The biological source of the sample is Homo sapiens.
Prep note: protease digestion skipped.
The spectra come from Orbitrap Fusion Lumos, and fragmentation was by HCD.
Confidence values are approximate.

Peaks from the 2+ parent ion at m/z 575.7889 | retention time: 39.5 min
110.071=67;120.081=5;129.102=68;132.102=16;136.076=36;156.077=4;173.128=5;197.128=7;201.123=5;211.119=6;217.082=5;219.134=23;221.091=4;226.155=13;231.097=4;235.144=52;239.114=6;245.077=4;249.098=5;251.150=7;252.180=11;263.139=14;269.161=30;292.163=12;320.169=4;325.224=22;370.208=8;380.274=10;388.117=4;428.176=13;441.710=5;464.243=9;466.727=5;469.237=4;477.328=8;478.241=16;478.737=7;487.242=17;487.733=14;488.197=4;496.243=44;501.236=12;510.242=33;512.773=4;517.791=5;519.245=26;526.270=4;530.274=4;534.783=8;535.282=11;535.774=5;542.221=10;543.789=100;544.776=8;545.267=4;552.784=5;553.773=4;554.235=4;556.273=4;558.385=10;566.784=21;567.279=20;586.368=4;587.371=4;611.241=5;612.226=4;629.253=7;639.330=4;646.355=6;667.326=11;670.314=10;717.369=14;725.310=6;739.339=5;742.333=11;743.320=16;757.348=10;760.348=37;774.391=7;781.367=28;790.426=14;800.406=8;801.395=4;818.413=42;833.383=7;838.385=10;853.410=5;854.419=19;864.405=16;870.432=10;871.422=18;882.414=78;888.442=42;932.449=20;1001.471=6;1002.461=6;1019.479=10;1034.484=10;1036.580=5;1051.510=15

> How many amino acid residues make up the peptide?
It contains 9 residues.

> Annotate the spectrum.
- y1, 132.102
- y2, 269.161
- y3, 370.208
- b2, 320.169
- b4, 554.235
- b5, 667.326
- b6, 781.367
- b7, 882.414
- b7 2+, 441.710
- b8, 1019.479
- b8 2+, 510.242
- y2-H2O, 251.150
- b6-CH4SO, 717.369
- b7-CH4SO, 818.413
- b7-H2O, 864.405
- b8-H2O, 1001.471
- b8-NH3, 1002.461
- b8-H2O 2+, 501.236
- a5, 639.330
- a7, 854.419
- p-CH4SO 2+, 543.789
- p-H2O 2+, 566.784
- p-NH3 2+, 567.279
- immonium H, 110.071
- immonium Y, 136.076

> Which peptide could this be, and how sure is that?
1. RYM[Oxidation]SINTHL 0.99

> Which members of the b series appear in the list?
b2, b4, b5, b6, b7 and b8.

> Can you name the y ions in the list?
y1, y2 and y3.

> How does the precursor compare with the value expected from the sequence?
The theoretical m/z is 575.7873, which gives an error of +2.8 ppm.